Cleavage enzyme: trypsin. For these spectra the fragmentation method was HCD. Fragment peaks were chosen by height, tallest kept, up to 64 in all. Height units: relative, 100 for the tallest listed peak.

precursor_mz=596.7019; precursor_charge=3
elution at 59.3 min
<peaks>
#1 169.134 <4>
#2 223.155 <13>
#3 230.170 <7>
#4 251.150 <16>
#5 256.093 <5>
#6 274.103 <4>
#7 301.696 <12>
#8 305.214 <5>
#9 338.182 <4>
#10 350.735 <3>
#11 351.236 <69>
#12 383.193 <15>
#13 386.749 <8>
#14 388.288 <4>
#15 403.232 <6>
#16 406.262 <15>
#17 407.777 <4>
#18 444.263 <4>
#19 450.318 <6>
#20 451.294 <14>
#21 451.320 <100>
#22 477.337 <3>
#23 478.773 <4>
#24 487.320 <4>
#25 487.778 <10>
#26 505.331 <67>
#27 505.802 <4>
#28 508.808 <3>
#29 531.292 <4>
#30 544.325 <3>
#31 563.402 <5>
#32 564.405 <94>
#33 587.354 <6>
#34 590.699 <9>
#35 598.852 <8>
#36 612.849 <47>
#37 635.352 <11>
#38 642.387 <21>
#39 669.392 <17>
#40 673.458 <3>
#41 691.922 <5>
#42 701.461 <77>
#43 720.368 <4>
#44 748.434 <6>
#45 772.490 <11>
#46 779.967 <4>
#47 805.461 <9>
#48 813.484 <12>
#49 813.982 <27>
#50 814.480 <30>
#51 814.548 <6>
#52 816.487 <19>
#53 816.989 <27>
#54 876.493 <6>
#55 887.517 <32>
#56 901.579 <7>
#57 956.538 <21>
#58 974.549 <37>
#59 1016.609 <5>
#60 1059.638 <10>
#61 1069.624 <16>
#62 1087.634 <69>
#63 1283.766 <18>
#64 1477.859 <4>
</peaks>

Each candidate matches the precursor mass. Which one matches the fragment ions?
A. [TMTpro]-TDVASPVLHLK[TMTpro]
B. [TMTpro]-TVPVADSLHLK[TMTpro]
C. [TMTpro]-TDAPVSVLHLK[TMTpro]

Option B. b and y ions matched in the spectrum: 12 for A, 21 for B and 12 for C.

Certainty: 99%
Labelled peaks: internal LH-CO (223.155), internal LH (251.150), internal ADS-H2O (256.093), internal ADS (274.103), tag ion (305.214), internal SLH (338.182), y3²⁺ (351.236), internal PVAD (383.193), b1 (406.262), y4²⁺ (407.777), y5²⁺ (451.294), y1 (451.320), a2 (477.337), b2-H2O (487.320), b2 (505.331), y6²⁺ (508.808), y7²⁺ (544.325), y2 (564.405), parent-H2O³⁺ (590.699), b9²⁺ (612.849), y9²⁺ (642.387), b10²⁺ (669.392), y10²⁺ (691.922), b5 (772.490), y4 (814.548), b6 (887.517), y5 (901.579), b7-H2O (956.538), b7 (974.549), y6 (1016.609), a8 (1059.638), b8-H2O (1069.624), b8 (1087.634), y9 (1283.766)